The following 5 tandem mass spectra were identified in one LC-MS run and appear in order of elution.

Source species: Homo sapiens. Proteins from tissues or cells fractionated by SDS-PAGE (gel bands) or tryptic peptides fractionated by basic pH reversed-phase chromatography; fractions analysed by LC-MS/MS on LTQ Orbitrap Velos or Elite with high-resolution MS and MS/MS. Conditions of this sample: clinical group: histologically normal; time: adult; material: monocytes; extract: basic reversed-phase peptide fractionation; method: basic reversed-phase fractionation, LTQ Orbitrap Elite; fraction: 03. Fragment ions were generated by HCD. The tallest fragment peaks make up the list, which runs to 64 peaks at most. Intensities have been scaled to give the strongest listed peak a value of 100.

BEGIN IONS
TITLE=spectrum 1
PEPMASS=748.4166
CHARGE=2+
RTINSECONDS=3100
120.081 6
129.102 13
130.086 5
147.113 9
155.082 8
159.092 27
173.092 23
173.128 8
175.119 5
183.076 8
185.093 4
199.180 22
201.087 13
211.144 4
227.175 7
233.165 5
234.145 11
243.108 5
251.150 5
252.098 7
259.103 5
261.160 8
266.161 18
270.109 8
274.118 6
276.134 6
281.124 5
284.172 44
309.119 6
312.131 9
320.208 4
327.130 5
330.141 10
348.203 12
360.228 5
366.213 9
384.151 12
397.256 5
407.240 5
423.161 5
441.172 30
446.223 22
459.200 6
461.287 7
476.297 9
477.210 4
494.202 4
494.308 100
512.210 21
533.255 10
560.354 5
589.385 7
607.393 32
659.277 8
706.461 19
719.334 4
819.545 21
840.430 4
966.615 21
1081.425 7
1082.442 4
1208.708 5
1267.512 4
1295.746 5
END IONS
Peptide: EASGGGAFLVLPLHK (99%)
Modifications: none
Error: -0.5 ppm
Explained intensity: 67%
From protein: Coronin-1C (CORO1C, Q9ULV4)
Precursor neutral mass: 1494.819 Da
Residues whose order the peaks leave open: E1-A2, G4-A7
Peak labels: 120.081 [immonium F]; 129.102 [y(1)-H2O+]; 130.086 [y(1)-NH3+]; 147.113 [y(1)+]; 173.092 [a(2)+]; 183.076 [b(2)-H2O+]; 201.087 [b(2)+]; 211.144 [int(LP)]; 233.165 [int(FL-CO)]; 243.108 [int(GGGA)]; 251.150 [int(LH)]; 259.103 [int(SGGG)]; 261.160 [int(FL)]; 266.161 [y(2)-H2O+]; 270.109 [b(3)-H2O+]; 276.134 [int(GAF)]; 284.172 [y(2)+]; 327.130 [b(4)-H2O+]; 348.203 [int(PLH)]; 360.228 [int(FLV)]; 384.151 [b(5)-H2O+]; 397.256 [y(3)+]; 441.172 [b(6)-H2O+]; 461.287 [int(LPLH)]; 476.297 [y(4)-H2O+]; 494.308 [y(4)+]; 512.210 [b(7)-H2O+]; 607.393 [y(5)+]; 659.277 [b(8)-H2O+]; 706.461 [y(6)+]; 819.545 [y(7)+]; 966.615 [y(8)+]; 1208.708 [y(12)+]; 1295.746 [y(13)+]

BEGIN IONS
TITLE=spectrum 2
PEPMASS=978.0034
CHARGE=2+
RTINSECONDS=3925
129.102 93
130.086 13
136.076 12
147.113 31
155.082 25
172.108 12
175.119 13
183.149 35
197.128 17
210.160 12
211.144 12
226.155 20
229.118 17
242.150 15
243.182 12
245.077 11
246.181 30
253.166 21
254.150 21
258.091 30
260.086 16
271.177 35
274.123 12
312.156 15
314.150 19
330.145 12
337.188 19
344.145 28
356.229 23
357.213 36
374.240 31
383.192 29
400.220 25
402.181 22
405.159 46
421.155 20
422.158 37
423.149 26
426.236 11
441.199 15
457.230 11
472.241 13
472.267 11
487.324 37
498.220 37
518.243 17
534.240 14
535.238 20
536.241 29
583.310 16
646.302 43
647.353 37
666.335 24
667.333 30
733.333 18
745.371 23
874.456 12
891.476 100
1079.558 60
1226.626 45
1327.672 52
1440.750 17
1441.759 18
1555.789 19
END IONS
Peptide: (carb)-KVEDLTFTSPFC(cam)LQVK (99%)
Modifications: carbamylation on the N-terminus and carbamidomethylation on C12
Error: +2.7 ppm
Explained intensity: 67%
From protein: Protein arginine N-methyltransferase 1 (PRMT1, Q99873)
Precursor neutral mass: 1953.992 Da
Residues whose order the peaks leave open: T8-S9, P10-F11
Peak labels: 129.102 [y(1)-H2O+]; 130.086 [y(1)-NH3+]; 147.113 [y(1)+]; 172.108 [b(1)+]; 229.118 [int(VE)]; 242.150 [int(LQ)]; 243.182 [a(2)+]; 245.077 [int(ED)]; 246.181 [y(2)+]; 253.166 [b(2)-H2O+]; 254.150 [b(2)-NH3+]; 271.177 [b(2)+]; 274.123 [int(C(cam)L)]; 344.145 [int(VED)]; 356.229 [y(3)-H2O+]; 357.213 [y(3)-NH3+]; 374.240 [y(3)+]; 383.192 [b(3)-NH3+]; 400.220 [b(3)+]; 402.181 [int(C(cam)LQ)]; 405.159 [int(PFC(cam))]; 457.230 [int(VEDL)]; 487.324 [y(4)+]; 498.220 [b(4)-NH3+]; 518.243 [int(PFC(cam)L)]; 646.302 [int(PFC(cam)LQ)]; 647.353 [y(5)+]; 745.371 [int(PFC(cam)LQV)]; 874.456 [y(7)-NH3+]; 891.476 [y(7)+]; 1079.558 [y(9)+]; 1226.626 [y(10)+]; 1327.672 [y(11)+]; 1440.750 [y(12)+]; 1441.759 [y(12)+ isotope]; 1555.789 [y(13)+]

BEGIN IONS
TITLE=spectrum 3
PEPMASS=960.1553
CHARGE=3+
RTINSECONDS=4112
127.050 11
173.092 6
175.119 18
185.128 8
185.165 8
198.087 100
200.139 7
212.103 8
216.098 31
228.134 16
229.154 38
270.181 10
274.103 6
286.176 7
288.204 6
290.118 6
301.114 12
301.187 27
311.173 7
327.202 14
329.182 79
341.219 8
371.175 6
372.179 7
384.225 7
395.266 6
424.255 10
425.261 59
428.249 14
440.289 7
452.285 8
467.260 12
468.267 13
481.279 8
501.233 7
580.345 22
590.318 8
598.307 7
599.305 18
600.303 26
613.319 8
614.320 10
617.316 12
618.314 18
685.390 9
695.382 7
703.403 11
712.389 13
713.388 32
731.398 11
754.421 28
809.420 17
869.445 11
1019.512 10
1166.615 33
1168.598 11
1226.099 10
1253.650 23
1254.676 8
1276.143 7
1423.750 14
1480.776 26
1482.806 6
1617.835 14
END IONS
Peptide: (carb)-TALVDGQIFC(cam)LHGGLSPSIDTLDHIR (98%)
Modifications: carbamylation on the N-terminus and carbamidomethylation on C10
Error: -0.1 ppm
Explained intensity: 58%
Precursor neutral mass: 2877.444 Da
Residues whose order the peaks leave open: T1-A2, Q7-I8, F9-L11, G14-L15, P17-I19, T21-D23
Peak labels: 175.119 [y(1)+]; 185.128 [int(AL)]; 198.087 [b(2)-H2O+]; 216.098 [b(2)+]; 228.134 [int(GGL)]; 288.204 [y(2)+]; 301.114 [int(DGQ)]; 301.187 [a(3)+]; 311.173 [b(3)-H2O+]; 329.182 [b(3)+]; 425.261 [y(3)+]; 428.249 [b(4)+]; 600.303 [b(6)+]; 754.421 [y(6)+]; 809.420 [y(15)++]; 869.445 [y(7)+]; 1019.512 [y(18)++]; 1166.615 [y(10)+]; 1168.598 [y(21)++]; 1226.099 [y(22)++]; 1253.650 [y(11)+]; 1423.750 [y(13)+]; 1480.776 [y(14)+]; 1617.835 [y(15)+]

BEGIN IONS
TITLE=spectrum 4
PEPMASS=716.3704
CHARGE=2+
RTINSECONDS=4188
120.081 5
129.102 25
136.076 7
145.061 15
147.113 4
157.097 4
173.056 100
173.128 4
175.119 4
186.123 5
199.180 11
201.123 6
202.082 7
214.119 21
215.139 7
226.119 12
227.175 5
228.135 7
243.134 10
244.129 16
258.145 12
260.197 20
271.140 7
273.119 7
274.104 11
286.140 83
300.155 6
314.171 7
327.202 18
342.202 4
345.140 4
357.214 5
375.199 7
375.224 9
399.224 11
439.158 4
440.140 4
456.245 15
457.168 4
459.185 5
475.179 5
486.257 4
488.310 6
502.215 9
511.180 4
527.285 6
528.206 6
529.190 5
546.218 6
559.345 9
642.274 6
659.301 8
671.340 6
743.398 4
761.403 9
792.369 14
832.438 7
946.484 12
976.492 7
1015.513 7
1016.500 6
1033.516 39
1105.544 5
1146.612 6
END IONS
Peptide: (carb)-ELISNASDALDKI (99%)
Modifications: carbamylation on the N-terminus
Error: +0.7 ppm
Explained intensity: 61%
Precursor neutral mass: 1430.726 Da
Residues whose order the peaks leave open: S7-D8, K12-I13
Peak labels: 145.061 [a(1)+]; 173.056 [b(1)+]; 173.128 [int(IS-CO)]; 199.180 [int(LI-CO)]; 201.123 [int(IS)]; 202.082 [int(SN)]; 227.175 [int(LI)]; 244.129 [int(DK)]; 258.145 [a(2)+]; 260.197 [y(2)+]; 273.119 [int(SNA)]; 274.104 [int(ASD)]; 286.140 [b(2)+]; 300.155 [int(DAL)]; 345.140 [int(ASDA)]; 357.214 [y(3)-H2O+]; 375.224 [y(3)+]; 399.224 [b(3)+]; 486.257 [b(4)+]; 488.310 [y(4)+]; 559.345 [y(5)+]; 671.340 [b(6)+]; 743.398 [y(7)-H2O+]; 761.403 [y(7)+]; 832.438 [y(8)+]; 946.484 [y(9)+]; 1015.513 [y(10)-H2O+]; 1033.516 [y(10)+]

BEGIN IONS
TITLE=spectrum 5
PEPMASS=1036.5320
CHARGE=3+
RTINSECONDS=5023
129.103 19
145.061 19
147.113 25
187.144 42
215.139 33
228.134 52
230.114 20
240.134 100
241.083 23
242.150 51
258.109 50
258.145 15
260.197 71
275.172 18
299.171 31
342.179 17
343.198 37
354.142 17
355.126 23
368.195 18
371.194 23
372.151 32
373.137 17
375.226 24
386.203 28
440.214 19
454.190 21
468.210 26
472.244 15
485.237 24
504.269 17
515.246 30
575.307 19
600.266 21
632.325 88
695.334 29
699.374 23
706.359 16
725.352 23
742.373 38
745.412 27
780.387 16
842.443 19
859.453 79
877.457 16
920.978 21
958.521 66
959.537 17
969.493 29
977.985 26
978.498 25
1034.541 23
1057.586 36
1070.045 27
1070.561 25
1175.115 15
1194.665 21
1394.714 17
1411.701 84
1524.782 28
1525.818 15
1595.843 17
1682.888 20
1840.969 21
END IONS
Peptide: (carb)-TIQENLNLALNSASAIGC(cam)HVVNIGAEDLK (99%)
Modifications: carbamylation on the N-terminus and carbamidomethylation on C18
Error: +0.8 ppm
Explained intensity: 77%
From protein: Plastin-2 (LCP1, P13796)
Precursor neutral mass: 3106.574 Da
Residues whose order the peaks leave open: N5-L6, N7-L8, A13-S14, G17-C18
Peak labels: 129.103 [y(1)-H2O+]; 145.061 [b(1)+]; 147.113 [y(1)+]; 228.134 [int(NL)]; 230.114 [int(ASA)]; 240.134 [b(2)-H2O+]; 242.150 [int(IQ)]; 258.109 [int(QE)]; 258.145 [b(2)+]; 260.197 [y(2)+]; 299.171 [int(NLA)]; 342.179 [int(NLN)]; 343.198 [int(ASAI)]; 354.142 [int(QEN-H2O)]; 368.195 [b(3)-H2O+]; 371.194 [int(IQE)]; 372.151 [int(QEN)]; 373.137 [int(GAED)]; 375.226 [y(3)+]; 386.203 [b(3)+]; 454.190 [int(GC(cam)HV)]; 485.237 [int(IQEN)]; 504.269 [y(4)+]; 515.246 [b(4)+]; 575.307 [y(5)+]; 632.325 [y(6)+]; 706.359 [y(13)++]; 725.352 [b(6)-NH3+]; 742.373 [b(6)+]; 745.412 [y(7)+]; 859.453 [y(8)+]; 877.457 [y(17)++]; 920.978 [y(18)++]; 958.521 [y(9)+]; 969.493 [b(8)+]; 977.985 [y(19)++]; 1034.541 [y(20)++]; 1057.586 [y(10)+]; 1070.045 [y(21)++]; 1175.115 [y(23)-NH3++]; 1194.665 [y(11)+]; 1411.701 [y(13)+]; 1524.782 [y(14)+]; 1595.843 [y(15)+]